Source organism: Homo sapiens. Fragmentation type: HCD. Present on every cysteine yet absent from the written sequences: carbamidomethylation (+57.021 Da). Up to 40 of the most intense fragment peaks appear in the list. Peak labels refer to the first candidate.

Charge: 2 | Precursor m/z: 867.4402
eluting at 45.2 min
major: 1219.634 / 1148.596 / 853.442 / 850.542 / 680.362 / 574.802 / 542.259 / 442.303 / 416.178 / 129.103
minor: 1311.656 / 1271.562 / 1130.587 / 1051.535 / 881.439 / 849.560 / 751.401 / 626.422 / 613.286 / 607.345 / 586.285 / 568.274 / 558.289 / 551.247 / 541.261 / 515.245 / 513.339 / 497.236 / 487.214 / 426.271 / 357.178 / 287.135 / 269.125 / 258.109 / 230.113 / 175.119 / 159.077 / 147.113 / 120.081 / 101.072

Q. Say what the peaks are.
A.
| m/z | ion |
|---|---|
| 542.259 | y5 |
| 853.442 | y8 +PLT |
| 1051.535 | y10 +PT |
| 1148.596 | y11 +P |
| 574.802 | y11++ |
| 1219.634 | y12 +A |
| 159.077 | b2 +GT |
| 287.135 | b3 +Q |
| 416.178 | b4 +E |
| 515.245 | b5 +V |
| 586.285 | b6 +A |
| 881.439 | b9 +PPT |
| 1130.587 | y11-H2O |
| 269.125 | b3-H2O |
| 497.236 | b5-H2O |
| 568.274 | b6-H2O |
| 558.289 | a6 |
| 230.113 | int. TQ |
| 258.109 | int. QE |
| 357.178 | int. QEV |
| 607.345 | int. PPTPLT |
| 101.072 | imm Q |

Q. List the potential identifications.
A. GTQEVAPPTPLTPTSHT
ID confidence: very strong

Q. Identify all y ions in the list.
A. y5, y8, y10, y11 and y12.